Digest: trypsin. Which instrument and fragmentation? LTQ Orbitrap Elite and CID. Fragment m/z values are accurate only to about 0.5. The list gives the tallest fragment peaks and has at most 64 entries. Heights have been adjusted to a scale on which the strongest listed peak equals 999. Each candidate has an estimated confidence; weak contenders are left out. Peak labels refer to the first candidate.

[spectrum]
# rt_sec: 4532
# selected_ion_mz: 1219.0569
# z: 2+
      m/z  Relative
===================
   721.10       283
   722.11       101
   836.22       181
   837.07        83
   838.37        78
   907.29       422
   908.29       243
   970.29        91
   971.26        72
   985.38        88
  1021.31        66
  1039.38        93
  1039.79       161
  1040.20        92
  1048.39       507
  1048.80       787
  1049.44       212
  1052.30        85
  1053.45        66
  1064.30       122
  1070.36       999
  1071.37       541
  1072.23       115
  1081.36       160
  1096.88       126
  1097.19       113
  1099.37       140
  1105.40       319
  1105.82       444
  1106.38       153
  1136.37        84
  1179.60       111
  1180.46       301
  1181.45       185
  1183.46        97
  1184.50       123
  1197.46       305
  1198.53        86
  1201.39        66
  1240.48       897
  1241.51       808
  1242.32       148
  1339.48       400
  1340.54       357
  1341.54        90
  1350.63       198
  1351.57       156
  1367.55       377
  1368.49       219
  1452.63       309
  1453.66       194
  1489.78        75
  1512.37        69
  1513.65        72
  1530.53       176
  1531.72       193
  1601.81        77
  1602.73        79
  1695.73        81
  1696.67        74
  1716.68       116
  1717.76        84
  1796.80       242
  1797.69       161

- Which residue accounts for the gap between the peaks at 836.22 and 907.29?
  Peak-to-peak difference 71.07; matches alanine (A), residue mass 71.04.

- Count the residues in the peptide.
  It has 23 residues.

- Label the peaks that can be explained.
  721.10	y7
836.22	y8 +D
907.29	y9 +A
1070.36	y10 +Y
1183.46	y11 +L
1240.48	y12 +G
1339.48	y13 +V
1452.63	y14 +I
1695.73	y16 +NE
1796.80	y17 +T
1048.80	y20++ +PSD
1105.82	y21++ +N
985.38	b9
1197.46	b11 +IV
1367.55	b13 +GL
1530.53	b14 +Y
1601.81	b15 +A
1716.68	b16 +D
1052.30	y10-H2O
1039.38	y20-H2O++
838.37	b8-H2O
1081.36	b10-NH3
1180.46	b11-NH3
1350.63	b13-NH3
1513.65	b14-NH3
722.11	y7 isotope
837.07	y8 isotope
908.29	y9 isotope
1053.45	y10-H2O isotope
1071.37	y10 isotope
1181.45	b11-NH3 isotope
1198.53	b11 isotope
1241.51	y12 isotope
1340.54	y13 isotope
1351.57	b13-NH3 isotope
1368.49	b13 isotope
1453.66	y14 isotope
1531.72	b14 isotope
1602.73	b15 isotope
1696.67	y16 isotope
1717.76	b16 isotope
1797.69	y17 isotope

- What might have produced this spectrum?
  NINPSDTNEIVGLYADGSADDTR
Conf.: high
Also possible: nothing close